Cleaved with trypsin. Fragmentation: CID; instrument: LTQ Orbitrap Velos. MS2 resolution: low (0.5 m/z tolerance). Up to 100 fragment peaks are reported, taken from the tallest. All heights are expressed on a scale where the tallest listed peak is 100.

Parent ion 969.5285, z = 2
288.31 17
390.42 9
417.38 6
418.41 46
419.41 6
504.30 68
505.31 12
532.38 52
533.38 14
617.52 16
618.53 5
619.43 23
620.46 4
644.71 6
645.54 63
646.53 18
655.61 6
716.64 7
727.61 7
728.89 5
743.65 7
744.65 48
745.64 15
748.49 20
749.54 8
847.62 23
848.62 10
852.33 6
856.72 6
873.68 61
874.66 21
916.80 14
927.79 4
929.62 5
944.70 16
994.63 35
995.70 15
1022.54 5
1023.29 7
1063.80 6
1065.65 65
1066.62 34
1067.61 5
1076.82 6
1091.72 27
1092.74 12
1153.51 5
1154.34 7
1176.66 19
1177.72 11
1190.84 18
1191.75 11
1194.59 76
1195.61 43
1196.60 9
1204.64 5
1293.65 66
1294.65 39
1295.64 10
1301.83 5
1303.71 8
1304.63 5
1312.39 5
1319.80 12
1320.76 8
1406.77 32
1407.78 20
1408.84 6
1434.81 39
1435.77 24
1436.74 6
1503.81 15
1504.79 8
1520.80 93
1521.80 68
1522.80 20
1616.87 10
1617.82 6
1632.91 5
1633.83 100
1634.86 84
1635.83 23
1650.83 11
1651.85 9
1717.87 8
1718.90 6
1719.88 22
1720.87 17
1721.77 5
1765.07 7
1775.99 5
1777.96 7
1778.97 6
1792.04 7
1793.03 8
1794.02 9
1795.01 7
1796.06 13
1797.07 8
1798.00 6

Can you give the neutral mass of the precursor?
The m/z less the proton mass (1.00728), all multiplied by 2, is 1937.042 Da.

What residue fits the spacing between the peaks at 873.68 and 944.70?
The difference is 71.02, which corresponds to alanine (A), residue mass 71.04.

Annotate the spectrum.
288.31 = y2, 417.38 = y3, 504.30 = y4, 619.43 = y5, 748.49 = y6, 847.62 = y7, 994.63 = y8, 1065.65 = y9, 1194.59 = y10, 1293.65 = y11, 1406.77 = y12, 1520.80 = y13, 418.41 = b1, 532.38 = b2, 645.54 = b3, 744.65 = b4, 873.68 = b5, 944.70 = b6, 1091.72 = b7, 1190.84 = b8, 1319.80 = b9, 1434.81 = b10, 1650.83 = b12, 1176.66 = y10-H2O, 727.61 = b4-NH3, 856.72 = b5-NH3, 1301.83 = b9-H2O, 1632.91 = b12-H2O, 390.42 = a1, 617.52 = a3, 716.64 = a4, 1063.80 = a7, 1503.81 = y13-NH3 or b11-H2O, 419.41 = b1 13C, 505.31 = y4 13C, 620.46 = y5 13C, 646.53 = b3 13C, 745.64 = b4 13C, 749.54 = y6 13C, 848.62 = y7 13C, 874.66 = b5 13C, 995.70 = y8 13C, 1066.62 = y9 13C, 1092.74 = b7 13C, 1177.72 = y10-H2O 13C, 1191.75 = b8 13C, 1195.61 = y10 13C, 1294.65 = y11 13C, 1320.76 = b9 13C, 1407.78 = y12 13C, 1435.77 = b10 13C, 1651.85 = b12 13C

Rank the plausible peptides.
[iTRAQ8plex]-LNLVEAFVEDSELR
Estimated confidence: 99%
Lower-ranked matches: none

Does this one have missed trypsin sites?
There are none.

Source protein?
DNA mismatch repair protein Msh2 (Msh2, P54275, Rattus norvegicus), residues 360 to 373.

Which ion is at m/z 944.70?
At m/z 944.70 the ion is b6, which denotes the first 6 residues (LNLVEA), charge 1+.